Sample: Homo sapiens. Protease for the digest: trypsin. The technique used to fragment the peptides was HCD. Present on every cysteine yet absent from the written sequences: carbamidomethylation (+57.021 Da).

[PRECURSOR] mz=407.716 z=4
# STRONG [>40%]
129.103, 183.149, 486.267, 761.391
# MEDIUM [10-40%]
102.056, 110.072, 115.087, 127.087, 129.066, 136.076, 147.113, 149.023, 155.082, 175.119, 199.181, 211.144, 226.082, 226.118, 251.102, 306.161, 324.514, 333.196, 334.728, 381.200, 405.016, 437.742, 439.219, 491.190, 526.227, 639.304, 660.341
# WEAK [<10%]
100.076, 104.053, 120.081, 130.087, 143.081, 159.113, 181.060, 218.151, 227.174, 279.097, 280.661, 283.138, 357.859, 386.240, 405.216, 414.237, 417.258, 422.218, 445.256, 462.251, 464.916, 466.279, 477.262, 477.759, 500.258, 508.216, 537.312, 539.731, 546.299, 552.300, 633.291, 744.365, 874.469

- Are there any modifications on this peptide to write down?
  No, none.

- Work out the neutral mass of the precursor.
  1626.835 Da, calculated as (m/z − 1.00728) × 4.

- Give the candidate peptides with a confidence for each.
  #1 ENGDKIPITNENRK | 0.99

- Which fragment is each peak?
  a1 102.056, y1-H2O 129.103, y1-NH3 130.087, y1 147.113, b2-H2O 226.082, y8^3 324.514, y6^2 381.200, internal GDKI 414.237, y3 417.258, y7^2 437.742, y12^3 462.251, y8-H2O^2 477.262, y8-NH3^2 477.759, y8^2 486.267, b5-H2O 526.227, y4 546.299, b6-H2O 639.304, y5 660.341, y6-NH3 744.365, y6 761.391, y7 874.469

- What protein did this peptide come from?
  Ubiquitin-protein ligase E3A (UBE3A, Q05086), residues 698 to 711.